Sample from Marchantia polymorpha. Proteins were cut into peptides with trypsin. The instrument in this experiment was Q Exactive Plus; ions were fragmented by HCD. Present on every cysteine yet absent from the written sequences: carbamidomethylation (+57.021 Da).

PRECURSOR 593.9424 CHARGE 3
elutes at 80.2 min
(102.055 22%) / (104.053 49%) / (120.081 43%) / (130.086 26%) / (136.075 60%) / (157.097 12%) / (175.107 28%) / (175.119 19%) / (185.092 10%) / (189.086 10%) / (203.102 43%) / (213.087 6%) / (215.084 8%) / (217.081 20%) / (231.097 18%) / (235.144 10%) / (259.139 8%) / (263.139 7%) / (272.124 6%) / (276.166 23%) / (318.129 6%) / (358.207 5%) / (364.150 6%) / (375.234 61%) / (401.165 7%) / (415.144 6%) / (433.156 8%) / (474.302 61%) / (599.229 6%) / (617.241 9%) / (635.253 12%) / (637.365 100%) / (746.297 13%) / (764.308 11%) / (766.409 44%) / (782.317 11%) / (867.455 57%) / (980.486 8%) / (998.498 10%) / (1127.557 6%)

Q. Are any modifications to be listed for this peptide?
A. No modification to report.

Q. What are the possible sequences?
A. TTSETDFMTEYVVTR (prob. 0.99)

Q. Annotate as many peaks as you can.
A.
immonium E: 102.055
immonium M: 104.053
immonium F: 120.081
immonium Y: 136.075
a2: 175.107
y1: 175.119
b2-H2O: 185.092
int(TS): 189.086
b2: 203.102
int(ET-H2O): 213.087
int(SE): 217.081
int(ET): 231.097
int(YV-CO): 235.144
y2-NH3: 259.139
int(YV): 263.139
b3-H2O: 272.124
y2: 276.166
int(TSE): 318.129
y3-NH3: 358.207
int(TDF): 364.150
y3: 375.234
b4-H2O: 401.165
int(SETD): 433.156
y4: 474.302
b6-H2O: 617.241
b6: 635.253
y5: 637.365
b7-H2O: 764.308
y6: 766.409
b7: 782.317
y7: 867.455
y8-H2O: 980.486
y8: 998.498
y9-H2O: 1127.557

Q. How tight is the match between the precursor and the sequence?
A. A theoretical m/z of 593.9417 puts the error at +1.2 ppm.